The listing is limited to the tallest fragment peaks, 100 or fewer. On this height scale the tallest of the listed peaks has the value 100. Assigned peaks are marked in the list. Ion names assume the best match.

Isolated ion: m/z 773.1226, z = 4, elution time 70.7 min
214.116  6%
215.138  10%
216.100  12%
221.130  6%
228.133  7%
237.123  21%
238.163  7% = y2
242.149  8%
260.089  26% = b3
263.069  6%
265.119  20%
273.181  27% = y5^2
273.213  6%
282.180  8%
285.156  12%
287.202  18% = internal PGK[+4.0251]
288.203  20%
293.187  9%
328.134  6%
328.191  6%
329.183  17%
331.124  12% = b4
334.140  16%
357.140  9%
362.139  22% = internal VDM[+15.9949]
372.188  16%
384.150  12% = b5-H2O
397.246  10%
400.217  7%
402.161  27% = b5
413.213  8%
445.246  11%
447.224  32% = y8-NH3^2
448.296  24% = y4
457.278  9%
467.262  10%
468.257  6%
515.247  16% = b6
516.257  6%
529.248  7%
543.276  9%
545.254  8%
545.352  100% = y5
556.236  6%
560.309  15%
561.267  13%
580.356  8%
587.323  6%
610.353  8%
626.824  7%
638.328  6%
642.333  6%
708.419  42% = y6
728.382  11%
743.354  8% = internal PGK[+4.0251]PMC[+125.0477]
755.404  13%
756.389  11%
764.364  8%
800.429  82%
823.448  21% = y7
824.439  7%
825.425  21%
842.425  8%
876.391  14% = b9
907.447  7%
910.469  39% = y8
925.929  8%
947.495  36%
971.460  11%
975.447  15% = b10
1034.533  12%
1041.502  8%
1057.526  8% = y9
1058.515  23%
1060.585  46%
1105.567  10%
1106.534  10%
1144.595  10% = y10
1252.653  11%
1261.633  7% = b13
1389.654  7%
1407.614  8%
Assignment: SGDAAIVDM[+15.9949]VPGK[+4.0251]PMC[+125.0477]VESFSDYPPLGR[+6.0201]
Estimated probability: 90%
Measured neutral mass: 3088.461 Da

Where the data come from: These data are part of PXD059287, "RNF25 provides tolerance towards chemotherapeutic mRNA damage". The biological material was derived from Homo sapiens. Conditions of this sample: strain: HAP1; material: cells; dose: 5 µM; time: 4 hours; extract: diGly (ubiquitin remnant) peptide enrichment. The digest was prepared with trypsin. How were the spectra acquired? On Q Exactive Plus, using HCD.